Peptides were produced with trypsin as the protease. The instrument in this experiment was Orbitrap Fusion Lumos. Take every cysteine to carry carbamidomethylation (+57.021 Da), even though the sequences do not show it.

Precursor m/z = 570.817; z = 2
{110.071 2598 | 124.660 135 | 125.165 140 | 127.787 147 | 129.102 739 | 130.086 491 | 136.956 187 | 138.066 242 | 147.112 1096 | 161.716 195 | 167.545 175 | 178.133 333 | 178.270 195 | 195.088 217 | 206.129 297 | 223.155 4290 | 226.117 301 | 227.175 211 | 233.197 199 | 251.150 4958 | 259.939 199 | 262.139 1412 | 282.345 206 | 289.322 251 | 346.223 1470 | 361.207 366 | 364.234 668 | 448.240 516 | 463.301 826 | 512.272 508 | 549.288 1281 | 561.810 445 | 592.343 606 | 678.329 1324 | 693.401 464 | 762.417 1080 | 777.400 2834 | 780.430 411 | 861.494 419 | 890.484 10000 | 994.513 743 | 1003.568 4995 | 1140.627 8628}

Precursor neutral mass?
Take the m/z, subtract 1.00728, multiply what remains by 2, and you get 1139.619 Da.

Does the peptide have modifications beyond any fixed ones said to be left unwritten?
Nope.

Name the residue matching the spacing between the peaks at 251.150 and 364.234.
The interval measures 113.084 and matches leucine or isoleucine (L/I), residue mass 113.084.

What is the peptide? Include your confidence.
HLLVETSVDK [almost certain]

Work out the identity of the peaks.
y1 +K: 147.11
y2 +D: 262.14
y3 +V: 361.21
y4 +S: 448.24
y5 +T: 549.29
y6 +E: 678.33
y7 +V: 777.40
y8 +L: 890.48
y9 +L: 1003.57
b2 +HL: 251.15
b3 +L: 364.23
b4 +V: 463.30
b5 +E: 592.34
b6 +T: 693.40
b7 +S: 780.43
b9 +VD: 994.51
y1-H2O: 129.10
y1-NH3: 130.09
b3-H2O: 346.22
b7-H2O: 762.42
a2: 223.16
parent-H2O++: 561.81
parent: 1140.63
LL internal: 227.18
immonium H: 110.07

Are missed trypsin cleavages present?
None present.